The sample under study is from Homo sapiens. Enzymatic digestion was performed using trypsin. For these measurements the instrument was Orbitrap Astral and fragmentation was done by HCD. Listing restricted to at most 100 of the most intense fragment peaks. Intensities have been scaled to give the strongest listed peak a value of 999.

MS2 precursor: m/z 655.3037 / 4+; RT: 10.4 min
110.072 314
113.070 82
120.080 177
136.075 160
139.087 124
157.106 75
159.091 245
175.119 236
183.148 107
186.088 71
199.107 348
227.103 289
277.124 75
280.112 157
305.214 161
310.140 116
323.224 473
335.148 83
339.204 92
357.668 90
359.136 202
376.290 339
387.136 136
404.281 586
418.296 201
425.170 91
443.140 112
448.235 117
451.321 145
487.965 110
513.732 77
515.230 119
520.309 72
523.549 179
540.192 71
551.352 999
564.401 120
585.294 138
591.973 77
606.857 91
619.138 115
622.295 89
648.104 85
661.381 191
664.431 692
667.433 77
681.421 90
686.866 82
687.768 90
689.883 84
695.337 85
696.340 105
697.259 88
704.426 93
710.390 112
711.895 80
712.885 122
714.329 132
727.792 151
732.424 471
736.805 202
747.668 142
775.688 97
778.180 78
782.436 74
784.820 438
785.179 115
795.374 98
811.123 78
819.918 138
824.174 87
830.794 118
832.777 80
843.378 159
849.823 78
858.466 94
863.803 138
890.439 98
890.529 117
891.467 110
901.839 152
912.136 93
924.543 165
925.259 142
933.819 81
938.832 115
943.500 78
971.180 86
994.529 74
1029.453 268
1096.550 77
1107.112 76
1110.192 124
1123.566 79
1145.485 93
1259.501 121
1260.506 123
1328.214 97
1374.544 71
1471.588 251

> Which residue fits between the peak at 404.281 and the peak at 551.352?
Here the gap is 147.071, a match for phenylalanine (F) with its residue mass of 147.068.

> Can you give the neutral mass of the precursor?
2617.186 Da = 4 × (m/z − 1.00728).

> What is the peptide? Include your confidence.
(tmtpro)-VFIPEC(cam)PPDDDWEEHLC(cam)R
Conf.: 99%

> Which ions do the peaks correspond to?
immonium H 110.072
immonium F 120.080
immonium W 159.091
y1 175.119
whole tag 305.214
int. PPD 310.140
y2 335.148
y5^2 357.668
a1 376.290
b1 404.281
int. PDDD 443.140
y3 448.235
y7^2 515.230
y12^3 523.549
int. PPDDD 540.192
b2 551.352
y4 585.294
b3 664.431
y10^2 687.768
y5 714.329
y11-NH3^2 727.792
y12^2 784.820
y6 843.378
b5 890.529
y7 1029.453
y9 1259.501
y9 M+1 1260.506
y10 1374.544
y11 1471.588

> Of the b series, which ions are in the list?
b1, b2, b3 and b5.

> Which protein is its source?
ATP-dependent 6-phosphofructokinase, muscle type (PFKM, P08237), residues 228 to 245.

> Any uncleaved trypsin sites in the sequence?
None.

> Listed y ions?
y1, y2, y3, y4, y5, y6, y7, y9, y10, y11 and y12.